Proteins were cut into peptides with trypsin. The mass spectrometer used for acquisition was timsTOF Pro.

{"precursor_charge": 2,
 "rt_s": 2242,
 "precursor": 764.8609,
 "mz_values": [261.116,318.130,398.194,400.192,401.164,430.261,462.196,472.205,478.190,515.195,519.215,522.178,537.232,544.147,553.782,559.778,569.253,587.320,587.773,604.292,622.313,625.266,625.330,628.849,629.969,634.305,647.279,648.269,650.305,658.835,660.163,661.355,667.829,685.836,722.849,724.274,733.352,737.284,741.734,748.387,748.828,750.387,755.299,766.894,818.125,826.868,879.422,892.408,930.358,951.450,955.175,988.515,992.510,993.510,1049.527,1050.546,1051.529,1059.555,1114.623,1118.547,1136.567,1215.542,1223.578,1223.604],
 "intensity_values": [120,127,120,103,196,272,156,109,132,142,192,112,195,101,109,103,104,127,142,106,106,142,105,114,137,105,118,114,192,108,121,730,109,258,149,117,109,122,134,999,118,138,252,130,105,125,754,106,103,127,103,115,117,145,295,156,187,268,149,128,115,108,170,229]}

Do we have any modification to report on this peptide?
No modifications to list.

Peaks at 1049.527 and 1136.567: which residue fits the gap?
The match is serine (S): gap 87.040, residue mass 87.032.

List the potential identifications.
SAFSSGLMSGTGSALR
Est. probability: 90%
Alternative assignments: none in contention

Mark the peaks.
y8 748.39, y9 879.42, y7 661.36, y11 1049.53, y14(2+) 685.84, y13 1223.60, b6 537.23, b6-H2O 519.22, b7 650.31, b5-H2O 462.20, y10 13C 993.51, y12-H2O 1118.55, y6-NH3 587.32, y10 992.51, y12 1136.57, a7 622.31, y12-H2O(2+) 559.78

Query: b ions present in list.
b6 and b7.

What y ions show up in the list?
y7, y8, y9, y10, y11, y12, y13 and y14.

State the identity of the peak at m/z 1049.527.
The ion y11 accounts for m/z 1049.527: the last 11 residues (GLMSGTGSALR), charge 1+.